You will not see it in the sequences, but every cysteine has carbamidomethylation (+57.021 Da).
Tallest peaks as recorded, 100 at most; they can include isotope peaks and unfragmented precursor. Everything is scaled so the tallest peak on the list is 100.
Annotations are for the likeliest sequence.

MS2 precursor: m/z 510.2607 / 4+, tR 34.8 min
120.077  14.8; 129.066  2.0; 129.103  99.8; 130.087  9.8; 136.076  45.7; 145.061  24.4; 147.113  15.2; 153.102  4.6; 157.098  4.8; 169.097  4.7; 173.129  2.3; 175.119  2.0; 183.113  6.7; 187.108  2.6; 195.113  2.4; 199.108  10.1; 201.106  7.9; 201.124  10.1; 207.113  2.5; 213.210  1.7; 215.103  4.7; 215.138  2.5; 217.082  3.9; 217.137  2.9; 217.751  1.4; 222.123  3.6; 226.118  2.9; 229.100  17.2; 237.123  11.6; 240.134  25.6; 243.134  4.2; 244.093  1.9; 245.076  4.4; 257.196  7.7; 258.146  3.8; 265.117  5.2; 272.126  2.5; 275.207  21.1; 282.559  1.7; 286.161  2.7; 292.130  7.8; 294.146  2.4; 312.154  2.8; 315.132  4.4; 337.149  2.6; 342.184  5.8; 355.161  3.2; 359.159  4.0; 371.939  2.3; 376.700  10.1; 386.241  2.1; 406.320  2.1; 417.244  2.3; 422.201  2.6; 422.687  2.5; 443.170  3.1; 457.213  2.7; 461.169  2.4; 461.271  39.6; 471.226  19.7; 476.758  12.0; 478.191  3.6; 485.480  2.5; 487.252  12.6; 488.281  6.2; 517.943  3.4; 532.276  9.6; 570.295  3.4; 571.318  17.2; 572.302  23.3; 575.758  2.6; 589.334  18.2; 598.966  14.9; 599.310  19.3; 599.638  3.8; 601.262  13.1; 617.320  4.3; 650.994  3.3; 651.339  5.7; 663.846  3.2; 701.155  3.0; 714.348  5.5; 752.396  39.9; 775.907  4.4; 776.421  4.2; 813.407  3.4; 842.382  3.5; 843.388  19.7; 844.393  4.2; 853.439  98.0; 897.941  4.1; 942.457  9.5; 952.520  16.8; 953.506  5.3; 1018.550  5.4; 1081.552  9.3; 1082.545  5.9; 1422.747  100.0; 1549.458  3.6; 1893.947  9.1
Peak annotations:
y1	147.11
y2	275.21
y4	461.27
y5	589.33
y6	752.40
y6^2	376.70
y7	853.44
y8	952.52
y8^2	476.76
y9	1081.55
y12	1422.75
y13^2	775.91
y15^2	897.94
y15^3	598.97
y16	1893.95
y17^3	650.99
b2	145.06
b4	359.16
y1-H2O	129.10
y1-NH3	130.09
y2-H2O	257.20
y3-H2O	386.24
y5-H2O	571.32
y5-NH3	572.30
y5-H2O^2	286.16
y9-H2O^2	532.28
b3-H2O	226.12
int GV	157.10
int VT-CO	173.13
int VT-H2O	183.11
int VD-CO	187.11
int PM-CO	201.11
int VT	201.12
int VD	215.10
int IE-CO	215.14
int DE-CO	217.08
int PM	229.10
int TY-CO	237.12
int EK-H2O	240.13
int IE	243.13
int DE	245.08
int EK	258.15
int TY	265.12
int GVD	272.13
int YQ	292.13
int QGE	315.13
int PMI	342.18
int PMIE	471.23
int YQGE	478.19
int PMIEV	570.30
imm. Y	136.08
Leading candidate: SGVDEKPMIEVTYQGEKK, probability 0.99
Modified residues: none
Explained intensity: 78%
Bond coverage: 14 of 17
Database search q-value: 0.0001
From protein: Heat shock 70 kDa protein (P11144)
Protein positions: 107-124
Organism: Plasmodium falciparum
Measured neutral mass: 2037.014 Da

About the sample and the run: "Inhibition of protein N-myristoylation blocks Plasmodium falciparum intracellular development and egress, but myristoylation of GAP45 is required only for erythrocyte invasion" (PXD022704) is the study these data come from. Biological source: Plasmodium falciparum 3D7. Sample conditions: strain: 3D7; material: schizont-stage parasites (saponin-lysed infected erythrocytes); treatment: vehicle (DMSO); time: 11 hours labelling, 34 to 45 hours post-invasion; medium: RPMI 1640 with Albumax II; extract: YnMyr-labelled proteins, neutravidin enriched. Digest: trypsin. Mass spectrometer: Q Exactive.